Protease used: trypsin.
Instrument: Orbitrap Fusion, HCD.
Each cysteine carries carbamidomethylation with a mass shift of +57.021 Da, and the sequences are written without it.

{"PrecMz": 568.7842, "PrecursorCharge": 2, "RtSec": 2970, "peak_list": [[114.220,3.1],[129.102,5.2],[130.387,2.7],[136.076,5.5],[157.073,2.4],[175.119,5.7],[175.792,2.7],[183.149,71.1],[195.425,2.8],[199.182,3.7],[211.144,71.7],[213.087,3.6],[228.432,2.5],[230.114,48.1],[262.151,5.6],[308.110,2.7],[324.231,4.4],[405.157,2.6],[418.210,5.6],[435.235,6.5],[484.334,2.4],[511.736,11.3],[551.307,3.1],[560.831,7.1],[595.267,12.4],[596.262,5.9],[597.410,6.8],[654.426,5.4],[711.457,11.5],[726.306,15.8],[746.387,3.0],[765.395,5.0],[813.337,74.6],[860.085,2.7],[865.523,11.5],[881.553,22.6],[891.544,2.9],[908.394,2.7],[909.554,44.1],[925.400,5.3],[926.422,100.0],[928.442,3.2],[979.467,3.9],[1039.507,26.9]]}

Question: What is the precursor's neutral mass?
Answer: Neutral mass: 1135.554 Da; formula: (m/z − 1.00728) × 2.

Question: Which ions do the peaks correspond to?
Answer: 175.119: y1 | 435.235: y3 | 595.267: y4 | 726.306: y5 | 813.337: y6 | 926.422: y7 | 1039.507: y8 | 211.144: b2 | 324.231: b3 | 418.210: y3-NH3 | 183.149: a2 | 136.076: Y immonium

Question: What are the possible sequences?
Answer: PLISMCPYR
Confidence in the match: 0.99
Close rivals: none